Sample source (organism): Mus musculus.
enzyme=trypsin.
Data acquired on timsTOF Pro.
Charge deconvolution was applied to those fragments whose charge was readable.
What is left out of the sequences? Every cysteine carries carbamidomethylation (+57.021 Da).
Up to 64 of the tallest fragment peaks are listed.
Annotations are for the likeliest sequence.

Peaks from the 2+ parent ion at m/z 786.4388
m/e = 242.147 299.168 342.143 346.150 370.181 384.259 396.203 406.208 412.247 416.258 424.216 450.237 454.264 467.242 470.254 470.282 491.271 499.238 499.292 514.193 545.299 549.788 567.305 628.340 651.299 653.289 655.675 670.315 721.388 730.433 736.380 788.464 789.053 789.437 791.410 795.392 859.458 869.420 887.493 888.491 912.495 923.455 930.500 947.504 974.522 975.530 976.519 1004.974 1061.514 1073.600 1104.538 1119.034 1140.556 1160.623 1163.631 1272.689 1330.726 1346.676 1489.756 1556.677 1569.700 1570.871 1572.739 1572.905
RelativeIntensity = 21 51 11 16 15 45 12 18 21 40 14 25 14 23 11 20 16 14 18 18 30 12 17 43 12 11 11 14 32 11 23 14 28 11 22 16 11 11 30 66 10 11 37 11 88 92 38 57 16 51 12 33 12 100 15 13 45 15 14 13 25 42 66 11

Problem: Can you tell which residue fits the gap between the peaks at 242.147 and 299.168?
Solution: The separation is 57.021, consistent with glycine (G) at residue mass 57.021.

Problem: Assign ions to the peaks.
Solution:
416.258  y3 +QIR
545.299  y4 +E
887.493  y8
974.522  y9 +S
1073.600  y10 +V
1160.623  y11 +S
1330.726  y13 +GL
242.147  b2 +LQ
299.168  b3 +G
499.292  b5 +LS
721.388  y14-NH3^2
975.530  y9+i

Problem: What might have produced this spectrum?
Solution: LQGLSVSTGALEQIR
Confidence: almost certain

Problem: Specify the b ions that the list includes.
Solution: b2, b3 and b5.

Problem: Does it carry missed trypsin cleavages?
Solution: None present.